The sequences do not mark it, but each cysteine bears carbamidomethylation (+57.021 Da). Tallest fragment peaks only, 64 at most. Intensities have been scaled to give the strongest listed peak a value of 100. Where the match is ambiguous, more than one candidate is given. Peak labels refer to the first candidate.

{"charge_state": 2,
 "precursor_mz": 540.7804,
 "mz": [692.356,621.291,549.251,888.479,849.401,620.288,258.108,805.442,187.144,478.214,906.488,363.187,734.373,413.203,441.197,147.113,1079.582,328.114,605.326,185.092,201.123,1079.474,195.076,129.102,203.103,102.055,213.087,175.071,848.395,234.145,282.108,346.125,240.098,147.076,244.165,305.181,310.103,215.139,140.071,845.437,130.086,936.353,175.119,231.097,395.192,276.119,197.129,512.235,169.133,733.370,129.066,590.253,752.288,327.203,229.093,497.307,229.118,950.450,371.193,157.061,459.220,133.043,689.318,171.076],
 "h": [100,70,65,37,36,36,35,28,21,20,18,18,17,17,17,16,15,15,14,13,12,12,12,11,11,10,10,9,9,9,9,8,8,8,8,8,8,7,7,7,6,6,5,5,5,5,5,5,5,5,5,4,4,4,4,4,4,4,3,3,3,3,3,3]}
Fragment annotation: 147.113 [y1 +K]; 234.145 [y2 +S]; 305.181 [y3 +A]; 605.326 [y6 +SNV]; 692.356 [y7 +S]; 805.442 [y8 +I]; 906.488 [y9 +T]; 175.071 [b2 +SS]; 276.119 [b3 +T]; 129.102 [y1-H2O]; 130.086 [y1-NH3]; 888.479 [y9-H2O]; 157.061 [b2-H2O]; 258.108 [b3-H2O]; 371.193 [b4-H2O]; 147.076 [a2]
Hits:
  SSTISSNVASK (firm)
Theoretical neutral mass: 1079.5459 Da | Share of listed intensity explained: 35% | Backbone bonds with an ion: 7 of 10 | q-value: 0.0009 | Protein match: Keratin, type II cytoskeletal 2 epidermal (KRT2, P35908) | Protein positions: 505-515 | Measured neutral mass: 1079.546 Da | Termini: one end was not made by the enzyme | Residues the ladder does not order: S6-V8

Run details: Species of origin: Nicotiana benthamiana. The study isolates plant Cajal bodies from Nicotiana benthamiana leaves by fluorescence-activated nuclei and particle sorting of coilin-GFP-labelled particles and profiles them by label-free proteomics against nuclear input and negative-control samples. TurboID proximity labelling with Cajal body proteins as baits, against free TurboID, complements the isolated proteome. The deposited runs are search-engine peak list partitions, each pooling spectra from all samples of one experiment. Experimental condition: material: leaf nuclear fractions and isolated Cajal bodies; extract: fluorescence-activated sorted nuclei and particles, crosslink reversed; method: label-free, Orbitrap Exploris 480, top20 HCD; pooled peak list. Digestion protease: trypsin. Fragments with a clear isotope pattern were recalculated as singly charged ions.